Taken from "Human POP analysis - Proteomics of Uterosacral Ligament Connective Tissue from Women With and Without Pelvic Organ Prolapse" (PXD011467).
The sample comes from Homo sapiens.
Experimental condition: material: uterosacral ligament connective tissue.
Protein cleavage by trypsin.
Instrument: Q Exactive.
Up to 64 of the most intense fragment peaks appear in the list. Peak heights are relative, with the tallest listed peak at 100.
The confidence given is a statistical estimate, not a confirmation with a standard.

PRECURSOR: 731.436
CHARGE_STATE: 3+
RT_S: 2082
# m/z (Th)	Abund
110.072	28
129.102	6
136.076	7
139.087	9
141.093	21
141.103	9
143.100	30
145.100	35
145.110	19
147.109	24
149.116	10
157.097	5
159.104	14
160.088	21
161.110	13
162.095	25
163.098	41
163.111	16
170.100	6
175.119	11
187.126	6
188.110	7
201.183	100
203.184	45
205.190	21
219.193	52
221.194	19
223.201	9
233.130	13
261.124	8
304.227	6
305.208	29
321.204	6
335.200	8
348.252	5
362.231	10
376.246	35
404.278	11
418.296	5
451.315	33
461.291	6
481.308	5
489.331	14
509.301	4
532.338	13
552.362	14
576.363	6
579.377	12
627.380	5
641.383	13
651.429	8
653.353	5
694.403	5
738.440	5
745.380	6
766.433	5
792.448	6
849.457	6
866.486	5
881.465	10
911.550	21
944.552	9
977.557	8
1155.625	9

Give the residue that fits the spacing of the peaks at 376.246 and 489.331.
The match is leucine or isoleucine (L/I): gap 113.085, residue mass 113.084.

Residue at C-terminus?
Lysine, i.e. K.

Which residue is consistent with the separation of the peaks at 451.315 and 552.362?
Delta = 101.047; match: threonine (T) (residue mass 101.048).

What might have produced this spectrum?
1) (+304.21)-ALSSEGK(+304.21)PYVTK(+304.21)	confident

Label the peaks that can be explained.
376.246 is b1; 451.315 is y1; 305.208 is intact tag; 911.550 is y5; 552.362 is y2; 489.331 is b2; 641.383 is b7^2+; 651.429 is y3; 136.076 is imm(Y); 849.457 is b6; 576.363 is b3; 348.252 is a1
Further peaks fit a co-eluting peptide: (+304.21)-GFSGLDGAK(+304.21) (2+), giving 509.301 is b2; 579.377 is y3; 653.353 is b4; 694.403 is y4; 766.433 is b5; 881.465 is b6